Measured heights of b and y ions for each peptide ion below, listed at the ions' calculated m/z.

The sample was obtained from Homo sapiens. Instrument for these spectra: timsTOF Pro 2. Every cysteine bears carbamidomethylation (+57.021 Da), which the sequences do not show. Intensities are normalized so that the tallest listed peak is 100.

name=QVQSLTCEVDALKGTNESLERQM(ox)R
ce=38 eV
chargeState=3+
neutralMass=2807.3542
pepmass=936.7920
m/z	Relative intensity [%]	Annotation
443.225	6	b4
556.309	24	b5
657.357	11	b6
765.385	23	b14^2
937.452	100	b17^2
946.430	11	b8
996.494	26	y17^2
1064.515	11	y8
1076.510	47	y18^2
1127.034	28	y19^2
1183.576	30	y20^2
1227.092	24	y21^2
1291.121	10	y22^2

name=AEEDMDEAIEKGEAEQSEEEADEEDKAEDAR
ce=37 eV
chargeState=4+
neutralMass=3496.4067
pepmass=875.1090
m/z	Relative intensity [%]	Annotation
445.157	54	b4
561.263	25	y5
624.771	93	y11^2
659.777	68	b12^2
689.292	82	y12^2
691.224	39	b6
724.298	58	b13^2
818.334	85	y14^2
861.850	45	y15^2
891.304	50	b8
925.880	100	y16^2
1248.534	21	y11
1283.001	21	b23^2

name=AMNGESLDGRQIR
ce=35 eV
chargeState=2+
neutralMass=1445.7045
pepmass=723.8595
m/z	Relative intensity [%]	Annotation
416.262	59	y3
590.224	57	b6
629.384	100	y5
818.335	71	b8
944.527	12	y8

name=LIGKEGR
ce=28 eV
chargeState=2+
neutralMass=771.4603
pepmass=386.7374
m/z	Relative intensity [%]	Annotation
232.140	8	y2
361.183	10	y3
412.292	1	b4
489.278	9	y4
546.299	100	y5
659.383	18	y6